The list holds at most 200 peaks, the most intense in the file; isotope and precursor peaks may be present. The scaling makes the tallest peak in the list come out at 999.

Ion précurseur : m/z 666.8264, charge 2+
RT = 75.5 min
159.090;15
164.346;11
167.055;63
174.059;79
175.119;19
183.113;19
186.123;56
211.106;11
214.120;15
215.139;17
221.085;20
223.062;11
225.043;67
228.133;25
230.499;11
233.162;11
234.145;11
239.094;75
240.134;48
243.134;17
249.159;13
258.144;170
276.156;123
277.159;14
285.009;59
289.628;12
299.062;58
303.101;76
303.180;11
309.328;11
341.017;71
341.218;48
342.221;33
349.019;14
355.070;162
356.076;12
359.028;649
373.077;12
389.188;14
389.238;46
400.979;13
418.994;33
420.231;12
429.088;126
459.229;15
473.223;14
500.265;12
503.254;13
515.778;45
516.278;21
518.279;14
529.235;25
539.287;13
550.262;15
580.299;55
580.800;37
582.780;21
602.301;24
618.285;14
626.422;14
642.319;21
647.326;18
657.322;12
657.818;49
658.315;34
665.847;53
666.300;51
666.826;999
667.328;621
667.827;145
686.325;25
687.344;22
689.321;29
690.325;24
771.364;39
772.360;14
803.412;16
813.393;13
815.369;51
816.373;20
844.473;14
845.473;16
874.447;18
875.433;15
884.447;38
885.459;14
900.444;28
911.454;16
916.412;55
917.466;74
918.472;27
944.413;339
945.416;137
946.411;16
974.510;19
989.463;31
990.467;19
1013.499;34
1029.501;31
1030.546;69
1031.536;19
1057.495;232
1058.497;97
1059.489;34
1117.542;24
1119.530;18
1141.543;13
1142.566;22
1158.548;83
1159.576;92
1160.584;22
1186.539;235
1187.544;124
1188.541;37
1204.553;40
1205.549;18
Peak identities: b1 (174.06); int. EI-CO (215.14); int. IN (228.13); int. EI (243.13); y2-H2O (258.14); y2 (276.16); y2+i (277.16); b2 (303.10); y3 (389.24); y7²⁺ (459.23); y4-H2O (500.27); y8²⁺ (515.78); y8²⁺+i (516.28); y4 (518.28); int. NREE (529.24); y9²⁺ (580.30); y9²⁺+i (580.80); y5 (647.33); parent-H2O²⁺ (657.82); parent-H2O²⁺+i (658.32); parent²⁺ (666.83); parent²⁺+i (667.33); parent²⁺+2i (667.83); b5 (686.33); y6 (803.41); b6 (815.37); b6+i (816.37); y7-NH3 (900.44); a7 (916.41); y7 (917.47); y7+i (918.47); b7 (944.41); b7+i (945.42); a8 (1029.50); y8 (1030.55); b8 (1057.50); b8+i (1058.50); y9-NH3 (1142.57); a9 (1158.55); y9 (1159.58); y9+i (1160.58); b9 (1186.54); b9+i (1187.54); b9+2i (1188.54)
Putative IDs:
1. (ac)-MEINREEIEK | very high
Modified residues: acetylation on the N-terminus
Error: -0.7 ppm
Share of listed intensity explained: 63%
Bond coverage: 9 of 9
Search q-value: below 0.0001
Source protein: Ribosome maturation factor RimP (rimP, O66619)
Protein's organism: Aquifex aeolicus
Neutral mass: 1331.638 Da
Order taken from the database: none

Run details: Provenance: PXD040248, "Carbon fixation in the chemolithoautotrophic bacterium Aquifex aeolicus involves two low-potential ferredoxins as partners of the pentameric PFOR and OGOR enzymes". The sample was sourced from Aquifex aeolicus. Digestion of the proteins employed trypsin. How were the spectra acquired? On Q Exactive, using HCD.